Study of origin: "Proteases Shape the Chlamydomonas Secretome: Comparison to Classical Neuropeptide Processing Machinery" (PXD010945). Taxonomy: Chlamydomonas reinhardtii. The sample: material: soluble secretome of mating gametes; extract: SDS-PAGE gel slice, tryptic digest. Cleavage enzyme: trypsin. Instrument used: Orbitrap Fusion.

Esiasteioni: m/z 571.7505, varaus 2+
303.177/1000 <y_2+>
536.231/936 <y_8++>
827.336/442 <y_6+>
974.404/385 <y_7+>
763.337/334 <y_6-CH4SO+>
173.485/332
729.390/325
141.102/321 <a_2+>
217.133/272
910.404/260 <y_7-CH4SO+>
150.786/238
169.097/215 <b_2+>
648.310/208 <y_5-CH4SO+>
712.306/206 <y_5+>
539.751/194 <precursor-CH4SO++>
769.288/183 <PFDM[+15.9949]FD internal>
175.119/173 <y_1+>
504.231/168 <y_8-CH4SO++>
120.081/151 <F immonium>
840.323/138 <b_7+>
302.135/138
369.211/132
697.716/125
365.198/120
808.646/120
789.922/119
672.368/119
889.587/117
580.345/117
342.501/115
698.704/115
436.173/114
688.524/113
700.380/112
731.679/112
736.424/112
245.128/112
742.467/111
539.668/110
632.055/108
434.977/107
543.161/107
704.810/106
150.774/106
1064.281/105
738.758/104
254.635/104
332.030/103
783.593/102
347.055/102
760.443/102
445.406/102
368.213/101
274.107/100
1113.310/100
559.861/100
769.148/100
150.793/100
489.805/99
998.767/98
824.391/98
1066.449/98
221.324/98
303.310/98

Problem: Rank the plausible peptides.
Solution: APFDM[+15.9949]FDQR
Probability: 0.99
Also possible: none in contention

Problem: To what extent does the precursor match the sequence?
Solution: The theoretical m/z is 571.7504, which gives an error of +0.2 ppm.

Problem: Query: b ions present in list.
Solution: b2 and b7.